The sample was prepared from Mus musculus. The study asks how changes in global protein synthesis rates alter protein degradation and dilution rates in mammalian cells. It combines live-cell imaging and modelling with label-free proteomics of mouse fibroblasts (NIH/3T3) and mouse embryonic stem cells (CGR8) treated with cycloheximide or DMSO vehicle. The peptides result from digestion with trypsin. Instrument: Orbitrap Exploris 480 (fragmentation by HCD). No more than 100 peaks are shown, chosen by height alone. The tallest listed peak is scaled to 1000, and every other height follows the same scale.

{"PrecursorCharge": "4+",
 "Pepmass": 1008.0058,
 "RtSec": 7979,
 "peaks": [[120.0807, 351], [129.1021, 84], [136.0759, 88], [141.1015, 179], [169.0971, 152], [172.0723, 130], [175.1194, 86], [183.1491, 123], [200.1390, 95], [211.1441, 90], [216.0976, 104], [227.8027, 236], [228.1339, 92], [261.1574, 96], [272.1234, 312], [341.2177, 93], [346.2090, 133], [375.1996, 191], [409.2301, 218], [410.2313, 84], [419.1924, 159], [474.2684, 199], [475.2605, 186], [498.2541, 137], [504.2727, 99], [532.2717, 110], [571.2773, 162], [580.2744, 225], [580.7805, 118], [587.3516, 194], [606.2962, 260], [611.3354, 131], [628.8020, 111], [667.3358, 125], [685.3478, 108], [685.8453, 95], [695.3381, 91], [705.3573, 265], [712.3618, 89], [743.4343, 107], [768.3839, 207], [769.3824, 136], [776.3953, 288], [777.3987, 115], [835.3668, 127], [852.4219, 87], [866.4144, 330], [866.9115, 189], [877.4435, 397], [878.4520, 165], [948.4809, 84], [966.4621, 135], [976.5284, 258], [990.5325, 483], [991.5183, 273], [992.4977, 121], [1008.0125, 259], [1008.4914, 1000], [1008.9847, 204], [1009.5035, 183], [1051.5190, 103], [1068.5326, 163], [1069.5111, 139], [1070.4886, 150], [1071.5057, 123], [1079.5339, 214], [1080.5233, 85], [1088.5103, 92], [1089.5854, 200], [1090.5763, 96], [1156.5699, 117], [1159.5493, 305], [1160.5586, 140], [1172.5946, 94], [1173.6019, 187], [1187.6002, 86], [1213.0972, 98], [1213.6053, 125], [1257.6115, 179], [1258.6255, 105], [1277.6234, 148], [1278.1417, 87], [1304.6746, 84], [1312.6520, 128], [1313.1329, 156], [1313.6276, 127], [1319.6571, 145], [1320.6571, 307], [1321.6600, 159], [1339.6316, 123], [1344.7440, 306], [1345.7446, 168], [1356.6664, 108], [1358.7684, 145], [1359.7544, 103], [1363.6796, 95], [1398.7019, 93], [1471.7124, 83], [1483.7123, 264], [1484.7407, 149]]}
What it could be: {"APPPHQSTQSQPLASGSFLHQLDQATSQVLTAVMEAQK": "90%"}
PTMs: none | Chemical formula: C174H278N50O58S | Precursor error: -3.0 ppm | Intensity explained: 33% | Cleavages seen: 15 of 37 | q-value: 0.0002 | From protein: Protein KTI12 homolog (Kti12, Q9D1R2) | Protein positions: 250-287 | Taxon: Mus musculus | Neutral mass: 4027.994 Da | Order not fixed by the main ion series: A1-P2, P3-Q11, A14-D23, Q24-A25, S27-Q28, A36-K38
Fragment assignments: 990.53 [y9], 877.44 [y8], 120.08 [imm F], 1159.55 [b11], 776.40 [y7], 705.36 [y6], 606.30 [y5], 1008.01 [precursor++++], 580.27 [b11++], 1089.59 [y10], 475.26 [y4], 141.10 [a2], 878.45 [y8 M+1], 571.28 [b11-H2O++], 169.10 [b2], 1160.56 [b11 M+1], 346.21 [y3], 1312.65 [b25++], 1213.61 [b23++ M+1], 580.78 [b11++ M+1], 777.40 [y7 M+1], 628.80 [b12++], 685.35 [b13++], 216.10 [ASG internal], 1051.52 [b30+++], 1213.10 [b23++], 685.85 [b13++ M+1], 341.22 [QVL internal], 712.36 [b14-NH3++], 1304.67 [y12], 129.10 [y1-H2O]
Likely interfering peptide: DGVFLYFEDNAGVIVNNK [z=2] - 261.16 [y2], 272.12 [b3], 375.20 [y3], 419.19 [b4], 474.27 [y4], 587.35 [y5], 695.34 [b6], 1172.59 [y11], 1319.66 [y12]